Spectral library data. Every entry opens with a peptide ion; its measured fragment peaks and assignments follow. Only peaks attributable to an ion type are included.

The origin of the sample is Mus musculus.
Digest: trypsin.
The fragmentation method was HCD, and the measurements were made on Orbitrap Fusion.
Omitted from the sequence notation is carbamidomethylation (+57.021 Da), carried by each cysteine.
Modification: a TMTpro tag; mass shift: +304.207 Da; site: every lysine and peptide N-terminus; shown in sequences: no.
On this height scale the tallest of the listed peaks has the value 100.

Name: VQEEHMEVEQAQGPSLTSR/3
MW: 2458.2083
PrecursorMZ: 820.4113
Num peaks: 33
110.07 43 Imm-H
175.12 12 y1
229.12 4 internal EV
258.11 5 internal QE
262.15 4 y2
269.11 6 internal HM
363.20 5 y3
404.28 14 b1
464.25 100 b5^2
529.77 38 b6^2
532.34 10 b2
594.29 85 b7^2
643.82 20 b8^2
660.37 20 y6
661.39 29 b3
699.34 5 b9-H2O^2
708.35 22 b9^2
717.39 39 y7
762.44 8 a4
772.37 15 b10^2
790.43 62 b4
807.89 15 b11^2
828.42 11 y8-NH3
845.45 27 y8
916.49 41 y9
927.49 12 b5
1027.52 8 y10-NH3
1044.55 21 y10
1155.57 8 y11-H2O
1173.59 36 y11
1272.65 20 y12
1401.70 17 y13
1532.74 14 y14
Match probability: 0.99